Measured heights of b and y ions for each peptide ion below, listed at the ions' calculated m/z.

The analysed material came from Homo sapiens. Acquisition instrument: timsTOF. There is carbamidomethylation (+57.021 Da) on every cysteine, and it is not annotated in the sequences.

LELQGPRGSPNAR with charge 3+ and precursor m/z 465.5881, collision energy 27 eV
379.21 : 98 [y7++];
520.27 : 60 [y10++];
544.28 : 61 [y5];
610.82 : 100 [b12++];
641.34 : 68 [y12++];
911.48 : 56 [y9];
1039.54 : 55 [y10]

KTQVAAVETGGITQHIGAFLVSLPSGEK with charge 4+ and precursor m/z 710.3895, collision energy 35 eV
517.26 : 100 [y5];
528.31 : 61 [b5];
599.35 : 51 [b6];
698.42 : 18 [b7];
717.38 : 48 [y7];
816.45 : 55 [y8];
928.51 : 34 [b9];
955.51 : 45 [b19++];
956.02 : 50 [y19++];
1076.60 : 18 [y10]

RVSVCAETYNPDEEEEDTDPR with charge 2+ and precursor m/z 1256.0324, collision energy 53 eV
272.17 : 100 [y2];
488.25 : 37 [y4];
602.31 : 34 [b5];
603.27 : 96 [y5];
802.39 : 74 [b7];
1119.44 : 29 [y9];
1180.54 : 72 [b10]

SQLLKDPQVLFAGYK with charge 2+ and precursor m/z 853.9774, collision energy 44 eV
310.18 : 64 [y2];
329.18 : 60 [b3];
367.20 : 38 [y3];
438.23 : 35 [y4];
442.27 : 48 [b4];
570.36 : 71 [b5];
585.30 : 46 [y5];
685.39 : 34 [b6];
698.39 : 35 [y6];
782.44 : 39 [b7];
797.46 : 39 [y7];
910.50 : 20 [b8];
1009.57 : 42 [b9];
1022.57 : 100 [y9];
1122.65 : 7 [b10];
1137.59 : 52 [y10];
1265.69 : 36 [y11]

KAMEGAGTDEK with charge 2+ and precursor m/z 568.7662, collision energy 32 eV
331.18 : 34 [b3];
391.18 : 100 [y3];
460.22 : 7 [b4];
492.23 : 87 [y4];
517.24 : 28 [b5];
549.25 : 47 [y5];
588.28 : 37 [b6];
620.29 : 57 [y6];
677.31 : 92 [y7];
746.35 : 70 [b8];
806.35 : 43 [y8];
861.38 : 21 [b9];
937.39 : 84 [y9];
990.42 : 18 [b10];
1008.43 : 42 [y10]

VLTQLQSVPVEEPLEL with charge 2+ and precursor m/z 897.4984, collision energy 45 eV
442.27 : 80 [b4];
471.28 : 100 [y4];
555.35 : 86 [b5];
600.32 : 75 [y5];
925.49 : 78 [y8];
966.56 : 86 [b9]

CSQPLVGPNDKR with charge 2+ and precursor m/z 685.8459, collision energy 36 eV
303.21 : 19 [y2];
376.13 : 27 [b3];
418.24 : 20 [y3];
473.18 : 13 [b4];
586.27 : 18 [b5];
629.34 : 17 [y5];
685.33 : 5 [b6];
686.36 : 100 [y6];
785.43 : 25 [y7];
995.56 : 31 [y9]

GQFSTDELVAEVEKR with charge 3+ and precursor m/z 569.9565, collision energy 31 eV
186.09 : 25 [b2];
303.21 : 25 [y2];
333.16 : 16 [b3];
366.21 : 16 [y6++];
415.74 : 22 [y7++];
432.26 : 42 [y3];
521.24 : 17 [b5];
531.32 : 71 [y4];
536.80 : 33 [y9++];
594.32 : 26 [y10++];
644.84 : 26 [y11++];
660.37 : 47 [y5];
688.36 : 16 [y12++];
731.40 : 100 [y6];
761.89 : 44 [y13++];
765.30 : 15 [b7];
830.47 : 30 [y7];
878.39 : 14 [b8];
943.56 : 28 [y8];
1072.60 : 12 [y9];
1187.63 : 4 [y10];
1288.67 : 8 [y11];
1375.71 : 6 [y12]

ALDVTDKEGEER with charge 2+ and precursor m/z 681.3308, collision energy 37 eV
300.16 : 69 [b3];
304.16 : 78 [y2];
399.22 : 29 [b4];
433.20 : 67 [y3];
490.23 : 67 [y4];
619.27 : 95 [y5];
743.39 : 42 [b7];
747.36 : 31 [y6];
862.39 : 100 [y7];
929.46 : 47 [b9];
963.44 : 82 [y8];
1062.51 : 23 [y9];
1177.53 : 71 [y10]

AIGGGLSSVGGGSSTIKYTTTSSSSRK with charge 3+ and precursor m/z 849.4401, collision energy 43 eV
356.19 : 53 [b5];
469.28 : 75 [b6];
477.28 : 35 [y4];
556.31 : 31 [b7];
742.41 : 53 [b9];
752.39 : 28 [y7];
773.91 : 77 [y14++];
796.92 : 71 [b18++];
847.44 : 69 [b19++];
853.44 : 60 [y8];
902.96 : 90 [y18++];
952.49 : 91 [y19++];
954.49 : 41 [y9];
996.01 : 50 [y20++];
1039.52 : 100 [y21++];
1117.55 : 57 [y10];
1124.57 : 72 [y23++];
1153.09 : 68 [y24++];
1181.60 : 21 [y25++];
1633.84 : 33 [y15]

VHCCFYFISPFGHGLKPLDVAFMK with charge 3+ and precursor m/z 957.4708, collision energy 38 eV
496.26 : 67 [y4];
595.33 : 32 [y5];
704.26 : 51 [b5];
828.95 : 82 [y15++];
872.47 : 89 [y16++];
920.49 : 32 [y8];
975.96 : 100 [b16++];
1138.54 : 38 [b19++];
1317.64 : 47 [y22++]